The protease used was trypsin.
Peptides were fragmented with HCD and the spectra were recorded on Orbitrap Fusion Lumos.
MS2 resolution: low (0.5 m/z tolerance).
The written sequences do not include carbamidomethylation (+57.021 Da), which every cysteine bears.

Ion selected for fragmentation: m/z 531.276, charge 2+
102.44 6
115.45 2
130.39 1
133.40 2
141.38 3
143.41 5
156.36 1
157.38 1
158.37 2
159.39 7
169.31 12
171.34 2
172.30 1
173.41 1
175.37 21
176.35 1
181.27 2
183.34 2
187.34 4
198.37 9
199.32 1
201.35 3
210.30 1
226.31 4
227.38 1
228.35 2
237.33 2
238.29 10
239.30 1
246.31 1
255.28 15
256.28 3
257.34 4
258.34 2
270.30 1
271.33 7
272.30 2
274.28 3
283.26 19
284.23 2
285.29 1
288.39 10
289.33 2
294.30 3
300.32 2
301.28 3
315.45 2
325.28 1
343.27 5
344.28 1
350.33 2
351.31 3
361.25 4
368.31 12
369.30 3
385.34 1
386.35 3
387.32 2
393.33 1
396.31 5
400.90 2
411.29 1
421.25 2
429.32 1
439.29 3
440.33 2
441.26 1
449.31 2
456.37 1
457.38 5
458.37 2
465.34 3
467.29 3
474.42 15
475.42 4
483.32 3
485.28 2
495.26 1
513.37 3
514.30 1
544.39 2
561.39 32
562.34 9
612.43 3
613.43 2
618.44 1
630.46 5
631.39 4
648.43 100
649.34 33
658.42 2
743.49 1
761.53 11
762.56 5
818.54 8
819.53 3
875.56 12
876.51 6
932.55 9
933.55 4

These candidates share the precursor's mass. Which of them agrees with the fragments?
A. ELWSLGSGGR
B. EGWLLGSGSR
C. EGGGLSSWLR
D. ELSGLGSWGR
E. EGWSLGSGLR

EGGGLSSWLR, labeled C. b and y ions matched: 5 for A, 6 for B, 11 for C, 5 for D and 7 for E.

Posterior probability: 99%
Fragment matches:
y1+ 175.37
b3-H2O+ 226.31
y2-NH3+ 271.33
b4-H2O+ 283.26
y2+ 288.39
b4+ 301.28
b5-H2O+ 396.31
y3-NH3+ 457.38
y3-NH3+ isotope 458.37
y3+ 474.42
y3+ isotope 475.42
b6-H2O+ 483.32
y4+ 561.39
y4+ isotope 562.34
y5-H2O+ 630.46
y5+ 648.43
y5+ isotope 649.34
y6+ 761.53
y6+ isotope 762.56
y7+ 818.54
y7+ isotope 819.53
y8+ 875.56
y8+ isotope 876.51
y9+ 932.55
y9+ isotope 933.55